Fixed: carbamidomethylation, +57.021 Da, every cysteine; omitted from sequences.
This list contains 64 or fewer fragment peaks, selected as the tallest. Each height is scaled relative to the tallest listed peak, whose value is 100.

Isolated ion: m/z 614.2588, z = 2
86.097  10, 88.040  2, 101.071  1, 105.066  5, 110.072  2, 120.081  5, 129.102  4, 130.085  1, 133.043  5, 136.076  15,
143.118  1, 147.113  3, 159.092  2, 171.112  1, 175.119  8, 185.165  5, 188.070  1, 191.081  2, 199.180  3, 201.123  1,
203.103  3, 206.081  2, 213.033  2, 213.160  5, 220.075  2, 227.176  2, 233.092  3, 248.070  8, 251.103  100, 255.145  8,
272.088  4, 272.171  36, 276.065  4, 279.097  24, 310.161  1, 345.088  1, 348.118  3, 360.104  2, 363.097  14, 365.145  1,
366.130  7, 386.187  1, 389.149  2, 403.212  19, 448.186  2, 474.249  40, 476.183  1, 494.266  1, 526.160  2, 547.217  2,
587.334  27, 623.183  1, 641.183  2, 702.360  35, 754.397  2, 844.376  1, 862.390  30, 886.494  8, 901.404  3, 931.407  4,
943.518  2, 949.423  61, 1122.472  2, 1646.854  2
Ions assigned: 175.119 -> y1 +R; 272.171 -> y2 +P; 403.212 -> y3 +M; 474.249 -> y4 +A; 587.334 -> y5 +I; 702.360 -> y6 +D; 862.390 -> y7 +C; 949.423 -> y8 +S; 279.097 -> b2 +DY; 366.130 -> b3 +S; 526.160 -> b4 +C; 641.183 -> b5 +D; 255.145 -> y2-NH3; 386.187 -> y3-NH3; 844.376 -> y7-H2O; 931.407 -> y8-H2O; 348.118 -> b3-H2O; 88.040 -> a1; 251.103 -> a2; 220.075 -> internal-SC-CO; 248.070 -> internal-SC; 276.065 -> internal-CD; 345.088 -> internal-SCD-H2O; 363.097 -> internal-SCD; 389.149 -> internal-CDI; 476.183 -> internal-SCDI; 86.097 -> immonium L/I; 133.043 -> immonium C(cam); 136.076 -> immonium Y
Call: DYSCDIAMPR (0.99)
Modified residues: only the fixed ones; Chemical formula: C50H78N14O18S2; Calculated monoisotopic mass: 1226.5060 Da; Precursor mass error: -2.4 ppm; Bond coverage: 8 of 9; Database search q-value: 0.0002; Precursor neutral mass: 1226.503 Da; Stretches of unproven order: D1-Y2

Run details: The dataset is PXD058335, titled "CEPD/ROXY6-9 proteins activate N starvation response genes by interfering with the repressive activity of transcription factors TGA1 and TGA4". Organism of origin: Arabidopsis thaliana. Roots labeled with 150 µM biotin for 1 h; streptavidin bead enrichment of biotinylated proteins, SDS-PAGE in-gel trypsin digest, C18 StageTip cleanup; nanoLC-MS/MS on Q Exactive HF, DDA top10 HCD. The enzyme used for digestion was trypsin. Run on Q Exactive HF. These are deconvoluted peaks, so an ion of higher charge, the precursor included, can appear at its 1+ m/z.